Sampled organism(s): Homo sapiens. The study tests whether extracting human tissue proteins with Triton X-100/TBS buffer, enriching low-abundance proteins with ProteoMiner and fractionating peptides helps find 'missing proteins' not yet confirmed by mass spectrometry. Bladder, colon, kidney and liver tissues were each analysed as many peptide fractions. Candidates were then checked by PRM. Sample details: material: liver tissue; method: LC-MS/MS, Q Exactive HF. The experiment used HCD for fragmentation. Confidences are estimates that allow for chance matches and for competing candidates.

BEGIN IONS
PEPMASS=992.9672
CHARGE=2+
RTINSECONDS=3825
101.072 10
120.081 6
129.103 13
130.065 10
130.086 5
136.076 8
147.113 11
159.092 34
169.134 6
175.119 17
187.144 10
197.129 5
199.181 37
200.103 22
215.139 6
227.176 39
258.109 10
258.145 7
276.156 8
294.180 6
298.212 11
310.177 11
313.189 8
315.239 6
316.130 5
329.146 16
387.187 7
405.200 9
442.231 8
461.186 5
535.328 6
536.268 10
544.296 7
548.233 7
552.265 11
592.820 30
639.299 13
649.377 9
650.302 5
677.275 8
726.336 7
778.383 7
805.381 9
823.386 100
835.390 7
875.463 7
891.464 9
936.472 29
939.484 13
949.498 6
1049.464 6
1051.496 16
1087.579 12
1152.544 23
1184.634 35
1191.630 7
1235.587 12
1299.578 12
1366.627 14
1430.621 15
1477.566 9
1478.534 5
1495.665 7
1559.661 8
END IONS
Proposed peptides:
1. ILAQEMM[Oxidation]TDLPSSFEEK - firm, 98%
Modified residues: oxidation on M7 | Formula: C85H137N19O31S2 | Theoretical neutral mass: 1983.9169 Da | Precursor mass error: +1.5 ppm | Bond coverage: 15 of 16 | Protein: Sterol carrier protein 2 (SCP2, P22307) | Species: Homo sapiens | Precursor neutral mass: 1983.920 Da | Order not shown by the fragments: none
Peak identities:
imm. Q: 101.072
imm. F: 120.081
y1-18: 129.103
y1-17: 130.086
y1: 147.113
a2: 199.181
AQ internal: 200.103
b2: 227.176
QE internal: 258.109
y2-18: 258.145
y2: 276.156
b3: 298.212
LAQ internal: 313.189
AQE internal: 329.146
y3-18: 387.187
y3: 405.200
LAQE internal: 442.231
PSSFE internal: 548.233
y4: 552.265
y5: 639.299
y11^2: 650.302
PSSFEE internal: 677.275
y6: 726.336
y7-18: 805.381
y7: 823.386
y8: 936.472
b9: 1049.464
y9: 1051.496
y10: 1152.544
y11-64: 1235.587
y11: 1299.578
y12-64: 1366.627
y12: 1430.621
y13-64: 1495.665
y13: 1559.661